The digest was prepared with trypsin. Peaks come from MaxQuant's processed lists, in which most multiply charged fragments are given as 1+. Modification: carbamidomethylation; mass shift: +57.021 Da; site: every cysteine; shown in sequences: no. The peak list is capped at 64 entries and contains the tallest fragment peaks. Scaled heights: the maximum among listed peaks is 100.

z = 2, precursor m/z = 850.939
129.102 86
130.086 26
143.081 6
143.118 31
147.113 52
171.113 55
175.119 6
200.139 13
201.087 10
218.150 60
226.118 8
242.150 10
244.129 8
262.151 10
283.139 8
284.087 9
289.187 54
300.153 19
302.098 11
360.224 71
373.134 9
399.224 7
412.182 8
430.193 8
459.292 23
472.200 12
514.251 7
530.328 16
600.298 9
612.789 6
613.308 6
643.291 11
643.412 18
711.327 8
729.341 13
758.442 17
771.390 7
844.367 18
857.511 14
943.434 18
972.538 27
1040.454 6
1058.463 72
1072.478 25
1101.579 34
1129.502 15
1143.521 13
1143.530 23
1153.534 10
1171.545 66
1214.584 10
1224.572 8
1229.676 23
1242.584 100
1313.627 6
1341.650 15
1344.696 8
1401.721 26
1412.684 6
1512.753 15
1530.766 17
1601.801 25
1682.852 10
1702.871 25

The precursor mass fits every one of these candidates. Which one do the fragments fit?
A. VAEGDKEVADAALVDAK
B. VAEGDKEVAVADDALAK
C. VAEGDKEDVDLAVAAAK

VAEGDKEDVDLAVAAAK, listed as C. Count of matched b and y ions: 14 for A, 14 for B and 28 for C.

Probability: 0.99
Identified fragments:
m/z 147.11: y1
m/z 218.15: y2
m/z 289.19: y3
m/z 360.22: y4
m/z 459.29: y5
m/z 530.33: y6
m/z 643.41: y7
m/z 758.44: y8
m/z 857.51: y9
m/z 972.54: y10
m/z 1101.58: y11
m/z 1229.68: y12
m/z 1344.70: y13
m/z 1401.72: y14
m/z 1530.77: y15
m/z 1601.80: y16
m/z 171.11: b2
m/z 300.15: b3
m/z 472.20: b5
m/z 600.30: b6
m/z 729.34: b7
m/z 844.37: b8
m/z 943.43: b9
m/z 1058.46: b10
m/z 1171.55: b11
m/z 1242.58: b12
m/z 1341.65: b13
m/z 1412.68: b14
m/z 129.10: y1-H2O
m/z 130.09: y1-NH3
m/z 200.14: y2-H2O
m/z 1512.75: y15-H2O
m/z 711.33: b7-H2O
m/z 1040.45: b10-H2O
m/z 1153.53: b11-H2O
m/z 1224.57: b12-H2O
m/z 612.79: b12-H2O++
m/z 143.12: a2
m/z 1214.58: a12
m/z 143.08: int AA
m/z 201.09: int AE
m/z 242.15: int AVA
m/z 244.13: int DK
m/z 284.09: int EGD-H2O
m/z 302.10: int EGD
m/z 373.13: int AEGD
m/z 399.22: int VDLA
m/z 430.19: int EGDK